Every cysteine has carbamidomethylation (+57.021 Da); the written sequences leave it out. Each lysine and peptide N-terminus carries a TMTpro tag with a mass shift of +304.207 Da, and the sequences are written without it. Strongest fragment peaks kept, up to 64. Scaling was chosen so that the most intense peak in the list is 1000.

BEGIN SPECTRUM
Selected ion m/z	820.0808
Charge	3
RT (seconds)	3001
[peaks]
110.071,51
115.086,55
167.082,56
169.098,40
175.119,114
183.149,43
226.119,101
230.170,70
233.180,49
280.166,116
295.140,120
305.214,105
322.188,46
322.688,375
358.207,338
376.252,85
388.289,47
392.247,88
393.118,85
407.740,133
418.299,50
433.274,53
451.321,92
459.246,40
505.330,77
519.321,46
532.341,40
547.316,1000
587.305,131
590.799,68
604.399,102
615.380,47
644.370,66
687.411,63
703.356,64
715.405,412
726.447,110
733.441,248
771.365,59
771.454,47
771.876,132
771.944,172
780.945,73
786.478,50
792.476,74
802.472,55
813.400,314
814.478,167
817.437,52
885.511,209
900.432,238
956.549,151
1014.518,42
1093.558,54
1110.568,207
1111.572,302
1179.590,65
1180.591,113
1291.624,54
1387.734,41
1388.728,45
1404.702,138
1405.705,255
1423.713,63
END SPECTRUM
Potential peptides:
  AGNPAVAAPQS[Phospho]PLSPEGAHFR (99%)
Formula: C99[13C]7H166N29[15N]2O34P; Error: +3.2 ppm; Bonds covered: 15 of 20; Order not fixed by the main ion series: P9-S11, P12-L13, P15-E16, G17-A18
Fragment assignments: 110.071 = Imm-H, 169.098 = int. PA, 175.119 = y1+, 226.119 = int. PQ, 305.214 = intact tag, 322.188 = y2+, 376.252 = b1+, 393.118 = int. PQS[Phospho], 433.274 = b2+, 459.246 = y3+, 519.321 = a3+, 547.316 = b3+, 587.305 = y5+, 644.370 = b4+, 687.411 = a5+, 715.405 = b5+, 786.478 = a6+, 813.400 = y7+, 814.478 = b6+, 885.511 = b7+, 900.432 = y8+, 956.549 = b8+, 1110.568 = y10+, 1179.590 = y11-H3PO4+, 1404.702 = y13-H3PO4+

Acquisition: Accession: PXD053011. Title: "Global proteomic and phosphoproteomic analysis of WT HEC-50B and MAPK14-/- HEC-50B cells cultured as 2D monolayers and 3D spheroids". The analysed material came from Homo sapiens. Experimental condition: strain: HEC-50B; material: cells; time: 12 days culture; extract: phosphopeptides (Fe-NTA enrichment); mixed conditions: wild type and MAPK14 knockout, 2D monolayer and 3D spheroid; fraction: 1. Digested with trypsin. Instrument = Orbitrap Exploris 480; fragmentation = HCD.